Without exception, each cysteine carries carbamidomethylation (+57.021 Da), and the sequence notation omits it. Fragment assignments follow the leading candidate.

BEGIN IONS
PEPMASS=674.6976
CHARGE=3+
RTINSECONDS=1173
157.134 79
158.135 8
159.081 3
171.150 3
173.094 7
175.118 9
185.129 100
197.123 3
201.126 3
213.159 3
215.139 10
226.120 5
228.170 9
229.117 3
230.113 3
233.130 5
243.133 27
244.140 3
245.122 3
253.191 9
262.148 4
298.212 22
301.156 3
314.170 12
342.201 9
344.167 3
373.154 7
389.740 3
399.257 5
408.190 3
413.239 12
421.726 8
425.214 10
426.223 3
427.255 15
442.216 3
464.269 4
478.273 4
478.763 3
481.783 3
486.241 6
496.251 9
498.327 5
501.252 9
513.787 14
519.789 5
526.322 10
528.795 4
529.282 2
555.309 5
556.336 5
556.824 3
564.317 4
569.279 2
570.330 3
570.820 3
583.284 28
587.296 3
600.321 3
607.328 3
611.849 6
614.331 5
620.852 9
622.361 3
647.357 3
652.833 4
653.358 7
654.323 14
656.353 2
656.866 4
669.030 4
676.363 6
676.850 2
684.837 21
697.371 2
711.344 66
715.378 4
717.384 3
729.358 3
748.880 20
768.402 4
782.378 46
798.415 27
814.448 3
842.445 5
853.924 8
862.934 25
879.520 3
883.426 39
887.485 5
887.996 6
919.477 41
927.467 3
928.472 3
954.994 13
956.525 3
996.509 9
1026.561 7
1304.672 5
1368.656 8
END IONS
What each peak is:
157.13	a2
158.14	a2 isotope
175.12	y1
185.13	b2
215.14	int(IT)
226.12	int(PQ)
228.17	int(VK)
229.12	int(EV)
230.11	int(TAG)
243.13	int(LE)
244.14	y2-H2O
245.12	y2-NH3
262.15	y2
298.21	b3
314.17	int(ALE)
342.20	int(LEV)
373.15	int(PQM[+15.9949])
399.26	a4
408.19	y3-NH3
413.24	int(ALEV)
425.21	y3
427.26	b4
442.22	y9^2
486.24	int(PQM[+15.9949]I)
496.25	y4
498.33	a5
501.25	int(KPQM[+15.9949])
513.79	b9^2
526.32	b5
570.33	b10^2
583.28	y5
611.85	b11-H2O^2
620.85	b11^2
652.83	y13-CH4SO^2
653.36	prec-CH4SO^3
654.32	y6
676.36	b13-NH3^2
684.84	y13^2
711.34	y7
748.88	y14^2
782.38	y8
798.42	y15^2
853.92	y16-H2O^2
862.93	y16^2
883.43	y9
919.48	y17^2
954.99	y18^2
996.51	y10
1026.56	b9
1368.66	y13
Possible peptides:
1) LALEVKPQM[+15.9949]ITAGASAYSR (prob. 99%)
Mods: oxidation on M9
Chemical formula: C88H148N24O28S
Calculated mass: 2021.0616 Da
Matched intensity: 81%
Backbone bonds with an ion: 16 of 18
Source protein: Serine hydroxymethyltransferase (glyA, B2UM06)
Species: Akkermansia muciniphila
Observed mass: 2021.071 Da

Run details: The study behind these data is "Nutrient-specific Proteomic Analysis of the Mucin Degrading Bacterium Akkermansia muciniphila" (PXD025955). The material is from Akkermansia muciniphila ATCC BAA-835. The study builds a proteomic database of the mucin-degrading gut bacterium Akkermansia muciniphila ATCC BAA-835 grown in different nutrient conditions, from defined to complex media. Whole-cell proteomes were compared across growth media to describe energy metabolism, fermentation and mucin-degrading enzymes. Experimental condition: strain: ATCC BAA-835; material: whole cells. Protein cleavage by trypsin.